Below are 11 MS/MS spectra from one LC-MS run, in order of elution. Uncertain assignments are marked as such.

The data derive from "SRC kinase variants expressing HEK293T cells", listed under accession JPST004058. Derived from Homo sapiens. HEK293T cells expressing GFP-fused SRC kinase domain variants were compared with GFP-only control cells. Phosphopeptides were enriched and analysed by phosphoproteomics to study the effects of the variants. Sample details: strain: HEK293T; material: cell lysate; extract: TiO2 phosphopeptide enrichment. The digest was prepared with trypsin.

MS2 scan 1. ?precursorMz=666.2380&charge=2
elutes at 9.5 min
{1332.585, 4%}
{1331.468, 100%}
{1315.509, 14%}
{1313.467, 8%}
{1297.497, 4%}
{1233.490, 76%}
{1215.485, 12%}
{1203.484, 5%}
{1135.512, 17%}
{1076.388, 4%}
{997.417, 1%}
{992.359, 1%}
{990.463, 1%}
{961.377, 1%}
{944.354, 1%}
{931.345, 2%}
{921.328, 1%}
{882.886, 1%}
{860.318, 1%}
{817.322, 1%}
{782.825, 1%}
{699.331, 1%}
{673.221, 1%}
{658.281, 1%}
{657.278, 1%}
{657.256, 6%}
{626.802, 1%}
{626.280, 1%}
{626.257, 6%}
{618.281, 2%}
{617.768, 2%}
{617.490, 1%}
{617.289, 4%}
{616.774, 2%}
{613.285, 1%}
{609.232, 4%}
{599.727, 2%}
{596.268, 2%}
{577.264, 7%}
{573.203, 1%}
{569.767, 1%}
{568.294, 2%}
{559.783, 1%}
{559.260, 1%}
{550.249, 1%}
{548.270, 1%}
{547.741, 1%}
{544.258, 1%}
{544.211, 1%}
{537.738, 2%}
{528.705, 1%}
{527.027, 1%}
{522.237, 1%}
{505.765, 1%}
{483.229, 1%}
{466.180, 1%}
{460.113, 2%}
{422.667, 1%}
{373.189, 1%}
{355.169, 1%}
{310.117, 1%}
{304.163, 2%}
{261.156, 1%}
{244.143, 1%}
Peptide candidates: {"RSS[Phospho]TGS[Phospho]YEER": "40%", "RS[Phospho]STGS[Phospho]YEER": "15%", "RSS[Phospho]TGSY[Phospho]EER": "10%", "RSS[Phospho]T[Phospho]GSYEER": "5%"}
The fragments leave the site open.
What each peak is, assuming the first: 304.163 (y2); 596.268 (y4); 921.328 (y7); 244.143 (b2); 1331.468 (prec)

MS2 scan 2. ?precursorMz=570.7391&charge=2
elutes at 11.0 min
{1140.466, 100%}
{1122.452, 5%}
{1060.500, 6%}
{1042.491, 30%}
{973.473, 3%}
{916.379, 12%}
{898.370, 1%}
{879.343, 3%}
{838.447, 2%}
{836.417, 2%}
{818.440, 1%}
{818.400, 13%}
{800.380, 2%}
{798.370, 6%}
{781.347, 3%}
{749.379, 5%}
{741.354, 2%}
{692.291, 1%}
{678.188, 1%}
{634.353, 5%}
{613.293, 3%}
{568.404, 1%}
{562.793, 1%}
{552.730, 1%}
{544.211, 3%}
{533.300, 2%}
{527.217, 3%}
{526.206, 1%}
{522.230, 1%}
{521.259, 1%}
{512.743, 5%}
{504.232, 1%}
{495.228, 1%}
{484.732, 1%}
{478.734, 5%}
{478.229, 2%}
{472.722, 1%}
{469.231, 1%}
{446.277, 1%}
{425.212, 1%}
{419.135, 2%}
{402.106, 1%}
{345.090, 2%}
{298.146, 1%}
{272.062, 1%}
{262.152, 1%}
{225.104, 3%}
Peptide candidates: {"SHS[Phospho]DTSIASR": "99%"}
Theoretical neutral mass: 1139.4608 Da | Precursor mass error: +2.5 ppm | Share of listed intensity explained: 59% | Residues the ladder does not order: I7-A8, S9-R10
What each peak is: 262.152 (y2); 446.277 (y4); 533.300 (y5); 634.353 (y6); 749.379 (y7); 916.379 (y8); 527.217 (y9++); 818.400 (y8-H3PO4); 898.370 (y8-H2O); 478.229 (y9-H3PO4++); 781.347 (b8-H3PO4); 1140.466 (prec)

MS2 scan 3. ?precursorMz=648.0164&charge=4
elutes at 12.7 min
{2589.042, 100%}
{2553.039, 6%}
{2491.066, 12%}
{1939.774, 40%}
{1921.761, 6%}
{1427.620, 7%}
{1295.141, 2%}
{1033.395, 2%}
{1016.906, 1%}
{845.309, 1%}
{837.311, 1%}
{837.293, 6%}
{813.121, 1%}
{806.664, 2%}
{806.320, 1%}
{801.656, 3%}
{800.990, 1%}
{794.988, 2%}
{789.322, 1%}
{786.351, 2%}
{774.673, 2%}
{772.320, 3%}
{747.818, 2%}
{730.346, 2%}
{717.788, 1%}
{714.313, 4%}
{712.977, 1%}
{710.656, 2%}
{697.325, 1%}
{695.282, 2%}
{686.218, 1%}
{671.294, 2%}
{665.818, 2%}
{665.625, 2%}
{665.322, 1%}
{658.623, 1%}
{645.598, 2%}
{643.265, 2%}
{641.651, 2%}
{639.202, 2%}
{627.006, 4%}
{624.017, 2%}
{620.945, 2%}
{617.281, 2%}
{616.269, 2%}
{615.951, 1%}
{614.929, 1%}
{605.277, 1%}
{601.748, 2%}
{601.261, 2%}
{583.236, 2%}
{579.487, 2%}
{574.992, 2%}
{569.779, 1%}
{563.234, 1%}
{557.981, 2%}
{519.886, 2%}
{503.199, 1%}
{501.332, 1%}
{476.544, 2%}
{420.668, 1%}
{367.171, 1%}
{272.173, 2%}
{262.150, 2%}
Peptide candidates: {"STSSHGTDEMESSSYRDRS[Phospho]PHR": "25%", "STSSHGTDEMESSSY[Phospho]RDRSPHR": "10%", "STSSHGTDEMES[Phospho]SSYRDRSPHR": "10%", "STSSHGTDEMESS[Phospho]SYRDRSPHR": "5%"}
The fragments leave the site open.
What each peak is, assuming the first: 1427.620 (y11); 714.313 (y11++); 476.544 (y11+++); 563.234 (y13+++); 1016.906 (y16++); 800.990 (y20+++); 1033.395 (b10); 665.322 (y11-H3PO4++); 2589.042 (prec); 665.818 (y11-H3PO4++ iso1)

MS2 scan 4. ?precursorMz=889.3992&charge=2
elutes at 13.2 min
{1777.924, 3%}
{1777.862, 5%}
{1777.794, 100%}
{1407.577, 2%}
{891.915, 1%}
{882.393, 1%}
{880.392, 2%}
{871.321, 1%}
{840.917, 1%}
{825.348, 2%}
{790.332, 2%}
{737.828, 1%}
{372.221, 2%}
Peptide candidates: {"KKDPETY[Phospho]EVDSGTTK": "25%", "KKDPETYEVDS[Phospho]GTTK": "15%", "KKDPET[Phospho]YEVDSGTTK": "10%", "KKDPETYEVDSGTT[Phospho]K": "5%"}
The fragments leave the site open.
What each peak is, assuming the first: 825.348 (y14++); 372.221 (b3); 880.392 (prec-H2O++); 1777.794 (prec)

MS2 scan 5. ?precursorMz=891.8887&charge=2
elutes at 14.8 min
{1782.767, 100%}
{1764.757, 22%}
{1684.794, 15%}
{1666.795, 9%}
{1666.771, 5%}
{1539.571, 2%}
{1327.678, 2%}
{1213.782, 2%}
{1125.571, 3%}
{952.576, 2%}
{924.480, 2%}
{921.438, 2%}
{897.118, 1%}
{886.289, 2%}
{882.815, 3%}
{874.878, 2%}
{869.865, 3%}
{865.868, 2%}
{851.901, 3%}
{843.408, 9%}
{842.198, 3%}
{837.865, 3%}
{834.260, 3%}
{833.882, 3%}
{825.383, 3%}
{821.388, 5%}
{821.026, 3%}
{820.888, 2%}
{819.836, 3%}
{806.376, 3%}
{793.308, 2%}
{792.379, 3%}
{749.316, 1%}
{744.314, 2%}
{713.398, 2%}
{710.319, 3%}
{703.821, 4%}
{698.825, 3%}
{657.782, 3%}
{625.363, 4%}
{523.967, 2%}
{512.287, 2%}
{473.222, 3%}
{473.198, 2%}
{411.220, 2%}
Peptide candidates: {"TS[Phospho]TSNSNNNASLHEVK": "35%", "TSTS[Phospho]NSNNNASLHEVK": "20%", "TSTSNS[Phospho]NNNASLHEVK": "15%", "TST[Phospho]SNSNNNASLHEVK": "15%"}
The fragments leave the site open.
What each peak is, assuming the first: 512.287 (y4); 625.363 (y5); 1125.571 (y10); 886.289 (b8); 698.825 (y13-NH3++); 792.379 (y15-H3PO4++); 473.198 (b5-H3PO4); 1782.767 (prec)

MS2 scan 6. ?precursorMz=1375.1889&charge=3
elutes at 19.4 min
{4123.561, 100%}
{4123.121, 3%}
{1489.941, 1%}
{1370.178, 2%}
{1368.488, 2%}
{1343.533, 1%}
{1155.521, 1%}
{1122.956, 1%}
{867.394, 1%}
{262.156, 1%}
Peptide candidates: no confident match

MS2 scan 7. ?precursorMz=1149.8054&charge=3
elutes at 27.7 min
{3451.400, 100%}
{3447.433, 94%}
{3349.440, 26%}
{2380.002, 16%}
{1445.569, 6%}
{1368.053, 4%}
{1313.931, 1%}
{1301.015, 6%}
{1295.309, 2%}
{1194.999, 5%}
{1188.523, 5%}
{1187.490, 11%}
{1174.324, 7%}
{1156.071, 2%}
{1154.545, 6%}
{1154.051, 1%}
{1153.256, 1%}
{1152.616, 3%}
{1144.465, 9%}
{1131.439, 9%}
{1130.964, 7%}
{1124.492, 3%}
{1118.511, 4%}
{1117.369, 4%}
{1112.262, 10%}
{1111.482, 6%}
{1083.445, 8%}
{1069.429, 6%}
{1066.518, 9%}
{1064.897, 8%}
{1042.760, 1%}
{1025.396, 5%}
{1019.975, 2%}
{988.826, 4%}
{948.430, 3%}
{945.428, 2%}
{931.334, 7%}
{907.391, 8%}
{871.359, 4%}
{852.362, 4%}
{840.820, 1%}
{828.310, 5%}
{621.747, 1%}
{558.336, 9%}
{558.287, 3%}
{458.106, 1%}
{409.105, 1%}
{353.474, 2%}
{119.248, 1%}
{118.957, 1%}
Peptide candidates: {"REESPMDVDQPS[Phospho]PSAQDTQSIASDGT[Phospho]PQGEK": "30%", "REESPMDVDQPS[Phospho]PSAQDTQSIAS[Phospho]DGTPQGEK": "10%", "REESPMDVDQPSPSAQDTQS[Phospho]IASDGT[Phospho]PQGEK": "5%", "REESPMDVDQPSPS[Phospho]AQDTQSIASDGT[Phospho]PQGEK": "5%"}
The fragments leave the site open.
What each peak is, assuming the first: 558.287 (y5); 1069.429 (y10); 871.359 (y16++); 1130.964 (y21++); 1194.999 (y22++); 1187.490 (b10); 1445.569 (b26++); 828.310 (b7-NH3); 3447.433 (prec)

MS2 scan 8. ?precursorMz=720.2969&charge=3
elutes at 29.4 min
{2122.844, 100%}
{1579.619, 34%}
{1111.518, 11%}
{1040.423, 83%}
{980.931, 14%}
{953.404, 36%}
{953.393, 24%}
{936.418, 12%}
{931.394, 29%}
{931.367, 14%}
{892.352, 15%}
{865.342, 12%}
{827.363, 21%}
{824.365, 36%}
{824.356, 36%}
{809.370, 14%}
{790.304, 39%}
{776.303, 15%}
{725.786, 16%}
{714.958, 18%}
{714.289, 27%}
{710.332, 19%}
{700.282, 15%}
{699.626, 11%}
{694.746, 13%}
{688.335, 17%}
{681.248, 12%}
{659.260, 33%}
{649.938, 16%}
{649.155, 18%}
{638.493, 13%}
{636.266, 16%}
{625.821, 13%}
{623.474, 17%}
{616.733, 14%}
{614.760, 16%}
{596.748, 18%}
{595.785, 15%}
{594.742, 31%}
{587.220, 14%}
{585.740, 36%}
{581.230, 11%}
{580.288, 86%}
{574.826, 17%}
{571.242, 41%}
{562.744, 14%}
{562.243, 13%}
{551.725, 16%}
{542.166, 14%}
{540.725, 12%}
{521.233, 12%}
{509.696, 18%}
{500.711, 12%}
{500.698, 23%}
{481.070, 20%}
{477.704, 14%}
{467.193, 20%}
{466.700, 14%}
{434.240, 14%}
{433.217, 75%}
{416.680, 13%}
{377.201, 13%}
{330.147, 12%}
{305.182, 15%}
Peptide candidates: {"RFPTDY[Phospho]ASTSEDEFGSNR": "95%"}
Theoretical neutral mass: 2157.8641 Da | Precursor mass error: +2.2 ppm | Share of listed intensity explained: 45% | Residues the ladder does not order: R1-A7, S16-R18
What each peak is: 433.217 (y4); 580.288 (y5); 824.356 (y7); 953.393 (y8); 1040.423 (y9); 571.242 (y10++); 614.760 (y11++); 931.367 (b7); 509.696 (b8++); 725.786 (b12++); 1579.619 (b13); 790.304 (b13++); 892.352 (b15++); 562.243 (y10-H2O++); 500.698 (b8-H2O++); 551.725 (b9-NH3++); 594.742 (b10-H2O++); 659.260 (b11-H2O++); 714.289 (prec-H2O+++); 562.744 (y10-H2O++ iso1)

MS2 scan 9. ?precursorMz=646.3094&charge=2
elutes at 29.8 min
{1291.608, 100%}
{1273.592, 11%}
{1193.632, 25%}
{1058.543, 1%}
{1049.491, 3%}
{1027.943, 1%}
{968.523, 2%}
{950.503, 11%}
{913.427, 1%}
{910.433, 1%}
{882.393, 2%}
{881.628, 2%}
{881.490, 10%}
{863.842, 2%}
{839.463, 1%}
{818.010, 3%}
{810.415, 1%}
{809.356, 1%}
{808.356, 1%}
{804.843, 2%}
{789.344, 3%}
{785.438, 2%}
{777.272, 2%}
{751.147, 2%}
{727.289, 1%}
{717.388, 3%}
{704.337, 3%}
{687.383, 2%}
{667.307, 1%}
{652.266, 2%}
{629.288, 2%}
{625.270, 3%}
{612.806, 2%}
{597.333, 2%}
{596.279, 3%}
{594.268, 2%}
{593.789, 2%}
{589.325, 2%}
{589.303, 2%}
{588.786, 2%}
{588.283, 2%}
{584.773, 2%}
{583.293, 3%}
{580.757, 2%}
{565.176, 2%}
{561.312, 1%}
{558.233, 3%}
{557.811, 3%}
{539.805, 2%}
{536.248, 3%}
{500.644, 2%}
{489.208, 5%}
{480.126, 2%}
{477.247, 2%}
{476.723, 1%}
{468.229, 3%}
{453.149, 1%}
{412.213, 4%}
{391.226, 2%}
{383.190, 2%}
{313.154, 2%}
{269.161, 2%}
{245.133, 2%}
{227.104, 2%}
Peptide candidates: {"DKS[Phospho]PPPLSWGK": "90%"}
Theoretical neutral mass: 1290.6010 Da | Precursor mass error: +2.5 ppm | Share of listed intensity explained: 49% | Residues the ladder does not order: K2-S3, P6-L7, S8-K11
What each peak is: 477.247 (y4); 687.383 (y6); 881.490 (y8); 588.786 (y10++); 950.503 (y9-H3PO4); 539.805 (y10-H3PO4++); 227.104 (b2-NH3); 313.154 (b3-H3PO4); 717.388 (b7-H3PO4); 1291.608 (prec)

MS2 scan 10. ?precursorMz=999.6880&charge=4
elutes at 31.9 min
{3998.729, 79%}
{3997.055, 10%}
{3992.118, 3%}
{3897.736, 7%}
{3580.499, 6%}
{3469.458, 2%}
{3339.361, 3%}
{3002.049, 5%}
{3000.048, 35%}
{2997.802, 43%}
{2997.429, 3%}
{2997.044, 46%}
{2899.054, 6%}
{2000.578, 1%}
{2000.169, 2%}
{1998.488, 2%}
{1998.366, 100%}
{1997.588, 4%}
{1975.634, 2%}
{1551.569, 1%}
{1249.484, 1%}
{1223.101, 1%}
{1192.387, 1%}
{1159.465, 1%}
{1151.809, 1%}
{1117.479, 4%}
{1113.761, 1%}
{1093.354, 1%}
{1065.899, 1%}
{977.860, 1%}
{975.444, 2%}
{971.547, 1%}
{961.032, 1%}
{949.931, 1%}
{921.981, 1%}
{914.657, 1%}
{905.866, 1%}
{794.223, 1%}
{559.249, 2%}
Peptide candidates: unknown

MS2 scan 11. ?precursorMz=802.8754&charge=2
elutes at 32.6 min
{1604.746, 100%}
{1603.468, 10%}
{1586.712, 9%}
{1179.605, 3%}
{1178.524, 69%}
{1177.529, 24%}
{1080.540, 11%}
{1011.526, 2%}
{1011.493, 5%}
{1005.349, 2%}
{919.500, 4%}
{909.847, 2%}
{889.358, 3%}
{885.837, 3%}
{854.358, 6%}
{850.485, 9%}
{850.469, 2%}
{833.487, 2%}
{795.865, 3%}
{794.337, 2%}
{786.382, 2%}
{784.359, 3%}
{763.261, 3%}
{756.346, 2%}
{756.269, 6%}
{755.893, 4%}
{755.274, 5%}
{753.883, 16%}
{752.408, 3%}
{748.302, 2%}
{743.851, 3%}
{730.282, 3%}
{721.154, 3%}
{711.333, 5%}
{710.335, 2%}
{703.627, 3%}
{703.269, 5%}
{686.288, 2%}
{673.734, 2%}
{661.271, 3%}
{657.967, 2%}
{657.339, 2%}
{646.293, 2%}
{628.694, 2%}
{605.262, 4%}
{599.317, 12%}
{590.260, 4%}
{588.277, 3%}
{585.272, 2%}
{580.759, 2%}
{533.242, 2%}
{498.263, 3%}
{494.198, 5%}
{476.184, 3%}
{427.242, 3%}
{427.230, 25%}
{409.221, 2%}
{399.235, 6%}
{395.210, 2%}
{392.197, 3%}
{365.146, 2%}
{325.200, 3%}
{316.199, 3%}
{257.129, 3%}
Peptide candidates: {"GQAGLPGGLVS[Phospho]PGSGDR": "90%"}
Theoretical neutral mass: 1603.7355 Da | Precursor mass error: +0.4 ppm | Share of listed intensity explained: 57% | Residues the ladder does not order: G1-Q2, P6-V10, P12-R17
What each peak is: 588.277 (y6); 755.274 (y7); 1178.524 (y12); 646.293 (y13++); 710.335 (y15++); 257.129 (b3); 427.230 (b5); 850.485 (b10); 1080.540 (y12-H3PO4); 580.759 (y12-H2O++); 409.221 (b5-H2O); 919.500 (b11-H3PO4); 399.235 (a5); 753.883 (prec-H3PO4++); 1604.746 (prec)